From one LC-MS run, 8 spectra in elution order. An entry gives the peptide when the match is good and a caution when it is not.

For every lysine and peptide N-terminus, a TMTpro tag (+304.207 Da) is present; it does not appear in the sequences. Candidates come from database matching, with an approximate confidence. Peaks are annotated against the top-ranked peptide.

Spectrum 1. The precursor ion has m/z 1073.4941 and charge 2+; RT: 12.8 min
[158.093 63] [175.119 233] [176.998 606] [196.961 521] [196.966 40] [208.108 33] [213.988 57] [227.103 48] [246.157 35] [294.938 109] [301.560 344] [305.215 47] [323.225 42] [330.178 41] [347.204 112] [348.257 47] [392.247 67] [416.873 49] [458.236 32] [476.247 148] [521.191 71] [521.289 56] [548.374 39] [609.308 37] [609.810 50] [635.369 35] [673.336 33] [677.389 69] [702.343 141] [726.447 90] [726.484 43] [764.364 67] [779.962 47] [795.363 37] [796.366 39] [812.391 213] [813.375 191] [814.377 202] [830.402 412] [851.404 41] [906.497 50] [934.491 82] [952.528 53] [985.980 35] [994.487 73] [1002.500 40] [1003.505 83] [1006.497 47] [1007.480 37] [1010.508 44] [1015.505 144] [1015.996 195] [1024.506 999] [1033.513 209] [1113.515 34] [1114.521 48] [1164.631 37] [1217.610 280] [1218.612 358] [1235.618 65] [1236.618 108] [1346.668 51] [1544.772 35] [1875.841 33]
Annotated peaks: 158.093 y1-NH3, 175.119 y1, 246.157 y2, 305.215 whole tag, 330.178 y3-NH3, 347.204 y3, 392.247 b1, 458.236 y4-H2O, 476.247 y4, 521.289 b2, 609.308 b8-H3PO4++, 609.810 b8-H3PO4++ iso1, 673.336 b9-H3PO4++, 677.389 b3, 702.343 y6, 812.391 y7-H2O, 813.375 y7-NH3, 814.377 y7-NH3 iso1, 830.402 y7, 906.497 a5, 934.491 b5, 1003.505 b6-H3PO4, 1113.515 y10-H3PO4, 1114.521 y10-H3PO4 iso1, 1217.610 b8-H3PO4, 1218.612 b8-H3PO4 iso1
Candidate: SERQES[+79.9663]VDQPEETAR picked at isotope +1
Confidence: 99%

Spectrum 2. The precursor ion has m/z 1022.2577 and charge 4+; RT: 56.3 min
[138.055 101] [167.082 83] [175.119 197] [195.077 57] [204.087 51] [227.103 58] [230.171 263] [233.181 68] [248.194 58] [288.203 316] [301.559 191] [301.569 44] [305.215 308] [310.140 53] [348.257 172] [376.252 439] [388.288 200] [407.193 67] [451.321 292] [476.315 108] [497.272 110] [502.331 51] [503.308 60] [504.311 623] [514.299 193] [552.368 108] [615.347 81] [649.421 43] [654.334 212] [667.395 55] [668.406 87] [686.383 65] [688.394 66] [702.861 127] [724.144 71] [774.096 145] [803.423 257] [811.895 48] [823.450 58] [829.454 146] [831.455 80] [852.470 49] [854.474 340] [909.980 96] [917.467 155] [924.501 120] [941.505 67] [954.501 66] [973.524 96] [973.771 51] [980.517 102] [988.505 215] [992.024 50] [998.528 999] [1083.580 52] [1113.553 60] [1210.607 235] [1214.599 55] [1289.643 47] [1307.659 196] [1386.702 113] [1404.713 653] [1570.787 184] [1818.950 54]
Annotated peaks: 175.119 y1, 227.103 internal PE, 288.203 y2, 305.215 whole tag, 310.140 internal PPD, 348.257 a1, 376.252 b1, 407.193 internal PPPD, 476.315 a2, 497.272 y4-NH3, 504.311 b2, 514.299 y4, 615.347 y5, 654.334 y13++, 686.383 y6, 688.394 b4, 702.861 y14++, 803.423 b5, 831.455 internal PEKGN[+0.9840], 852.470 b11++, 854.474 y8, 909.980 b12++, 917.467 b6, 941.505 y9, 980.517 y10-H2O, 988.505 b7, 998.528 y10, 1113.553 y11, 1210.607 y12, 1214.599 b9, 1289.643 y13-H2O, 1307.659 y13, 1386.702 y14-H2O, 1404.713 y14, 1570.787 y16-H3PO4, 1818.950 b12
Candidate: AQPSDNAPEKGN[+0.9840]KS[+79.9663]PS[+79.9663]PPPDGSPAATPEIR
Confidence: 90%

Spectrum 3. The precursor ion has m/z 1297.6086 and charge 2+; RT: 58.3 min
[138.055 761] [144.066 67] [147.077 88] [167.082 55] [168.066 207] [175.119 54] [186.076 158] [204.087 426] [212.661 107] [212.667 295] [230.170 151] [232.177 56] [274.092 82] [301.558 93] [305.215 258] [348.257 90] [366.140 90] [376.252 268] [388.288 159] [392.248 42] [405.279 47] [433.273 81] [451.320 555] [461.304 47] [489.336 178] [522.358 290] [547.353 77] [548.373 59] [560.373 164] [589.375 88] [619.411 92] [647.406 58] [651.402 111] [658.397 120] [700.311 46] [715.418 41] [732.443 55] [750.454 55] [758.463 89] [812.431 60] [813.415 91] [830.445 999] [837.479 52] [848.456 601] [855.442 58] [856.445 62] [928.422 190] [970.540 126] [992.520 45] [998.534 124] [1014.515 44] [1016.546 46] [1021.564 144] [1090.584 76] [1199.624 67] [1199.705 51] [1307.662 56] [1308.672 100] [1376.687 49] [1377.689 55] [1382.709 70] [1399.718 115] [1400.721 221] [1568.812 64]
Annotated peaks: 305.215 whole tag, 405.279 a1, 433.273 b1, 451.320 y1, 522.358 y2, 589.375 b2, 651.402 y3, 658.397 b3-H3PO4, 715.418 b4-H3PO4, 830.445 b5-H3PO4, 837.479 y4, 928.422 b5, 998.534 b7-H3PO4, 1021.564 y6, 1090.584 y7-H3PO4, 1307.662 b10-H3PO4, 1308.672 b10-H3PO4 iso1, 1399.718 y10-H3PO4, 1400.721 y10-H3PO4 iso1
Candidate: QRS[+79.9663]GDPAPPDS[+79.9663]PSWEAK picked at isotope +1
Confidence: 99%

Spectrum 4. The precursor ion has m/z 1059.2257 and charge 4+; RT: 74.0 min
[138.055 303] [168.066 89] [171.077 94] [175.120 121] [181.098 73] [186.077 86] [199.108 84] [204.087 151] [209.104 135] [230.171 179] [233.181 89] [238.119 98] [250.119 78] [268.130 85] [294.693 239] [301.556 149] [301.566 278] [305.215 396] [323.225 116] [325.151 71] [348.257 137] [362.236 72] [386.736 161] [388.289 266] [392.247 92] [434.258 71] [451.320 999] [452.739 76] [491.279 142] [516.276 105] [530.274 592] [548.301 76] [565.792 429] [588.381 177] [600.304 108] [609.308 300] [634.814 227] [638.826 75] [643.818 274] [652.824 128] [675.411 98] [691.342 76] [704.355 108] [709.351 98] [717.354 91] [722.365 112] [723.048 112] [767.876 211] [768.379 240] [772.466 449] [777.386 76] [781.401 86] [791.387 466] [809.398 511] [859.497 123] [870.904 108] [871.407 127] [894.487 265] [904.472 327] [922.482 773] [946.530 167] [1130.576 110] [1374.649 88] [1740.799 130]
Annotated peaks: 181.098 internal TP-H2O, 199.108 internal TP, 209.104 internal HA, 294.693 y2++, 305.215 whole tag, 362.236 b1, 386.736 y4++, 451.320 y1, 491.279 b2, 530.274 b8++, 548.301 b3, 565.792 b9++, 588.381 y2, 600.304 b10-H2O++, 609.308 b10++, 643.818 b11-H3PO4++, 675.411 y3, 704.355 b5-H2O, 717.354 b12-H3PO4++, 722.365 b5, 767.876 b13-H3PO4++, 768.379 b13-H3PO4++ iso1, 772.466 y4, 781.401 a6, 791.387 b6-H2O, 809.398 b6, 859.497 y5, 894.487 a7, 904.472 b7-H2O, 922.482 b7, 946.530 y6, 1130.576 b9, 1374.649 y10-H2O
Candidate: GEGSSSLHASS[+79.9663]FTPGTS[+79.9663]PTSVSSLDEDSDSSPSHK picked at isotope +1
Confidence: 15%
Alternative assignments: GEGSSSLHAS[+79.9663]SFTPGTS[+79.9663]PTSVSSLDEDSDSSPSHK picked at isotope +1 - 15%; GEGSSSLHASSFT[+79.9663]PGTS[+79.9663]PTSVSSLDEDSDSSPSHK picked at isotope +1 - 5%; GEGSSSLHASS[+79.9663]FTPGTSPTSVSSLDEDS[+79.9663]DSSPSHK picked at isotope +1 - 5%
The site of the modification is ambiguous.

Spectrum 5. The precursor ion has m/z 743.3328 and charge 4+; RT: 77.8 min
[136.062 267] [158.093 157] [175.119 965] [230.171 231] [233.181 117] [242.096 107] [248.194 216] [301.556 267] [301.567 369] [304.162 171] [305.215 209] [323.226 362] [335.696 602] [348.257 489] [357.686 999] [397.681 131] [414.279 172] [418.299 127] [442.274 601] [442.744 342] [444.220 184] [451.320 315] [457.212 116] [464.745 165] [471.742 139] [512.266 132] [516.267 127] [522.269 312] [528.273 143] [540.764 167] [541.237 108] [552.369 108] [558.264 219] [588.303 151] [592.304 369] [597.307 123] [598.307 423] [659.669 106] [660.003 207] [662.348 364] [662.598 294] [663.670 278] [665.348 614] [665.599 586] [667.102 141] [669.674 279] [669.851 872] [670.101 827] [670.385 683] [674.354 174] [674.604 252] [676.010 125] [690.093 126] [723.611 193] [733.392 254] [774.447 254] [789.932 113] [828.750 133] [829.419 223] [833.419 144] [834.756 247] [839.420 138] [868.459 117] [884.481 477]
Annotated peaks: 158.093 y1-NH3, 175.119 y1, 304.162 y2, 305.215 whole tag, 335.696 b3++, 357.686 y6-H3PO4++, 414.279 a1, 442.274 b1, 442.744 b5++, 444.220 y4-H3PO4, 457.212 internal DRNA, 471.742 y8-H3PO4++, 558.264 y5-H3PO4, 670.385 b3, 733.392 b10-H3PO4++, 789.932 b11-H3PO4++, 884.481 b5
Candidate: HLDVDLDRQS[+79.9663]LSS[+79.9663]IDRNAS[+79.9663]ER
Confidence: 65%
Alternative assignments: HLDVDLDRQS[+79.9663]LS[+79.9663]SIDRNAS[+79.9663]ER - 25%
The site of the modification is ambiguous.

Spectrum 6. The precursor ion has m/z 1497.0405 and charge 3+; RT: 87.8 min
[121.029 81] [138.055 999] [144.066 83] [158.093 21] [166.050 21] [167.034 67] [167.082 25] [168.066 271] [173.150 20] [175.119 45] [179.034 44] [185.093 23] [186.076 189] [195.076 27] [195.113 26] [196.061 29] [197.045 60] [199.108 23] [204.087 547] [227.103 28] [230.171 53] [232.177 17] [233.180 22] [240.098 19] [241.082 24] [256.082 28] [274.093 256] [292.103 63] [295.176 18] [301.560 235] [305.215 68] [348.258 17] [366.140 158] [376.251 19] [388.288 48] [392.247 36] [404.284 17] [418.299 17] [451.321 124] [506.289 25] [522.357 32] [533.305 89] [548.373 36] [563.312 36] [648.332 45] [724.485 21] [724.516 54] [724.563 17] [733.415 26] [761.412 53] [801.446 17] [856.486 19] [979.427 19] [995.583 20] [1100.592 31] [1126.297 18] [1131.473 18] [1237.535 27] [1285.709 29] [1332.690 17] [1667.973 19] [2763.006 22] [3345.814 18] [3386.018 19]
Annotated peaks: 158.093 y1-NH3, 175.119 y1, 305.215 whole tag, 392.247 b1, 506.289 b2, 533.305 y5, 563.312 b3, 648.332 y6, 733.415 a5, 761.412 b5, 979.427 y9, 1100.592 b8
Candidate: SNGPTPELLASS[+79.9663]PPDNKSPDEATAADQESEDDLSASR picked at isotope +2
Confidence: 35%
Alternative assignments: SNGPTPELLASSPPDNKS[+79.9663]PDEATAADQESEDDLSASR picked at isotope +2 - 30%; SNGPTPELLASSPPDNKSPDEAT[+79.9663]AADQESEDDLSASR picked at isotope +2 - 10%; SNGPTPELLAS[+79.9663]SPPDNKSPDEATAADQESEDDLSASR picked at isotope +2 - 10%
The site of the modification is ambiguous.

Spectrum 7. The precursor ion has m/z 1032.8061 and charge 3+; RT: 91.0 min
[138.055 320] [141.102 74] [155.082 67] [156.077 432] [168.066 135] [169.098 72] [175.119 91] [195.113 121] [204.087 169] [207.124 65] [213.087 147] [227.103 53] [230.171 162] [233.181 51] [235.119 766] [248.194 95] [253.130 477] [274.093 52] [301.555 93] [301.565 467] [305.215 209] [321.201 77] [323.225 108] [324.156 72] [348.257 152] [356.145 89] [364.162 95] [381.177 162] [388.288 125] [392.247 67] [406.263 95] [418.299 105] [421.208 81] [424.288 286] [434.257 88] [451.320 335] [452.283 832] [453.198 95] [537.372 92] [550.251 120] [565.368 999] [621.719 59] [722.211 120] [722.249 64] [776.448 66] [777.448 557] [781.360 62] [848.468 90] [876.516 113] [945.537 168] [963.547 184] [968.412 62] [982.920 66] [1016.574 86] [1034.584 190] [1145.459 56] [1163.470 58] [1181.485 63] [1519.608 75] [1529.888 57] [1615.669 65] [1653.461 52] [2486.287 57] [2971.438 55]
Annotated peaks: 141.102 internal AP-CO, 156.077 y1, 169.098 internal AP, 195.113 internal PP, 213.087 internal PD, 227.103 internal PE, 235.119 y2-H2O, 253.130 y2, 305.215 whole tag, 324.156 internal PPE, 356.145 internal PEE, 364.162 y3-NH3, 421.208 internal PPPE, 424.288 a1, 452.283 b1, 453.198 internal PPEE, 537.372 a2, 550.251 internal PPPEE, 565.368 b2, 777.448 b4, 781.360 y9, 876.516 b5, 945.537 b6-H2O, 963.547 b6, 982.920 y20-H3PO4++, 1016.574 b7-H2O, 1034.584 b7, 1181.485 y13-H3PO4
Candidate: FLPDVSAPPPEEPHSDS[+79.9663]EGAGSGAQPH
Confidence: 45%
Alternative assignments: FLPDVSAPPPEEPHS[+79.9663]DSEGAGSGAQPH - 40%
The site of the modification is ambiguous.

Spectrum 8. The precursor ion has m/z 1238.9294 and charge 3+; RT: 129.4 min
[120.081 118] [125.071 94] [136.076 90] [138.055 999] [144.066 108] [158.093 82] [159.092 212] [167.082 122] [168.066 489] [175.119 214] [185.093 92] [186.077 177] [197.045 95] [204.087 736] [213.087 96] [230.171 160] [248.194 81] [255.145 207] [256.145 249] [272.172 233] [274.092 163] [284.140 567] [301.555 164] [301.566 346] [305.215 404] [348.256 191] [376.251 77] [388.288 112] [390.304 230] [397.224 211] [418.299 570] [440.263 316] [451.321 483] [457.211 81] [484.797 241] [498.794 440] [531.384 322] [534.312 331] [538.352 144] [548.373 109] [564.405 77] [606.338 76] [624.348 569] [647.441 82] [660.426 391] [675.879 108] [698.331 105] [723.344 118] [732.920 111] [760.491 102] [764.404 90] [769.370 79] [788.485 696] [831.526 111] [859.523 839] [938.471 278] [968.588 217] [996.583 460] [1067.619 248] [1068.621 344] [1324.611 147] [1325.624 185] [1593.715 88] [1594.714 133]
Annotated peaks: 158.093 y1-NH3, 159.092 Imm-W, 167.082 internal SP-H2O, 175.119 y1, 185.093 internal SP, 213.087 internal PD, 255.145 y2-NH3, 256.145 internal PW-CO, 272.172 y2, 284.140 internal PW, 305.215 whole tag, 390.304 a1, 397.224 internal PWL, 418.299 b1, 440.263 y4, 498.794 b6++, 531.384 b2, 534.312 b7++, 606.338 y6-H2O, 624.348 y6, 660.426 b3, 675.879 b9++, 698.331 internal PWLWD, 760.491 a4, 764.404 y8-H3PO4, 769.370 internal PWLWDA, 788.485 b4, 831.526 a5, 859.523 b5, 938.471 y10-H3PO4, 968.588 a6, 996.583 b6, 1067.619 b7, 1068.621 b7 iso1, 1324.611 y14-H3PO4, 1325.624 y14-H3PO4 iso1
Candidate: LLEQAHAPWLWDAWGPDSPSDSSAS[+79.9663]PSPAPR picked at isotope +2
Confidence: 80%

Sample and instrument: Source species: Mus musculus. Conditions of this sample: material: brain. The proteins had been digested by trypsin. Acquisition: HCD on Q Exactive HF.